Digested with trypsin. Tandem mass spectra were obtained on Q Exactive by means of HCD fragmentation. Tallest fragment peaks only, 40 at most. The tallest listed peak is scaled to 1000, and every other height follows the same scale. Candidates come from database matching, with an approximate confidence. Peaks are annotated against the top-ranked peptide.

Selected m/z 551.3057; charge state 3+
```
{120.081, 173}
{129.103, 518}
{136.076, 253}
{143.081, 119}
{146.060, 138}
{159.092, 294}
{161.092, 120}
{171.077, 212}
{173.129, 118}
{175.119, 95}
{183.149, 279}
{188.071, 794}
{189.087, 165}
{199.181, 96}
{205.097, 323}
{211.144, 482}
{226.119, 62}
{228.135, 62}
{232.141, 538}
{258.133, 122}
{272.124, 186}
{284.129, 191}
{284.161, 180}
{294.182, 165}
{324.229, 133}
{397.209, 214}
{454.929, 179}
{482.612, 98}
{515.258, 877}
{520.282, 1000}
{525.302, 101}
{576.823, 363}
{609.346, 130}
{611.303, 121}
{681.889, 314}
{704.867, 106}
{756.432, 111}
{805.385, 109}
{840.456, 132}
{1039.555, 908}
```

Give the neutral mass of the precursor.
M = (m/z − 1.00728) × 3 = 1650.895 Da.

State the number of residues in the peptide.
Its length is 16 residues.

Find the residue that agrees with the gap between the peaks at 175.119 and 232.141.
A gap of 57.022 fits glycine (G), residue mass 57.021.

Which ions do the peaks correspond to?
y1+ +R = 175.119 | y2+ +G = 232.141 | y5+ +PAD = 515.258 | y5++ = 258.133 | y7+ +LK = 756.432 | y10+ +PAD = 1039.555 | y10++ = 520.282 | y11++ +I = 576.823 | y13++ +PI = 681.889 | y13+++ = 454.929 | b2+ +TS = 189.087 | b2-H2O+ = 171.077 | b3-H2O+ = 272.124 | b12-NH3++ = 609.346 | a2+ = 161.092 | internal PI-CO = 183.149 | internal PI = 211.144 | internal PII = 324.229 | internal IPAD = 397.209 | internal PADLK = 525.302

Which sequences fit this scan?
TSTPIIPADLKPADGR (confident, 99%)